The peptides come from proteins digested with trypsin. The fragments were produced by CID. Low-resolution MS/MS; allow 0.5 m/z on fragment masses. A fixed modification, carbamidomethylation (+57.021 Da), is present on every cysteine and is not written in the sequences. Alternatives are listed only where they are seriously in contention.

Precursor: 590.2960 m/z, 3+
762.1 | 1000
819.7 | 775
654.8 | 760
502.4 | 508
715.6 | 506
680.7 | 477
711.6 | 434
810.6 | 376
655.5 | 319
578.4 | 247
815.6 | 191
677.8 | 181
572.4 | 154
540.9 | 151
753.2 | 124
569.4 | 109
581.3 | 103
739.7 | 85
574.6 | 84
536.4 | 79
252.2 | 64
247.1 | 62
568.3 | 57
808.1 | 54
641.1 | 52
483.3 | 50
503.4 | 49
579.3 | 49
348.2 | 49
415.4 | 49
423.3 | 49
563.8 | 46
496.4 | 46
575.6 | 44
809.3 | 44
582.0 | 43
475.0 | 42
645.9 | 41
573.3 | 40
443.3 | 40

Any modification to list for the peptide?
Yep: a heavy SILAC label on R15.

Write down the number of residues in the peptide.
Number of residues: 15.

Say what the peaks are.
423.3 y(3) | 536.4 y(4) | 483.3 y(8)(2+) | 540.9 y(9)(2+) | 654.8 y(11)(2+) | 711.6 y(12)(2+) | 762.1 y(13)(2+) | 819.7 y(14)(2+) | 247.1 b(2) | 348.2 b(3) | 581.3 y(10)-H2O(2+) | 753.2 y(13)-H2O(2+) | 572.4 b(5)-H2O | 715.6 b(13)-H2O(2+) | 573.3 b(5)-H2O 13C

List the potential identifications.
MDTLEVDSQTLLTHR[Label:13C(6)15N(4)]
Confidence: near certain, 99%

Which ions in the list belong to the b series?
b2 and b3.

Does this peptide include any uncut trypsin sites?
No.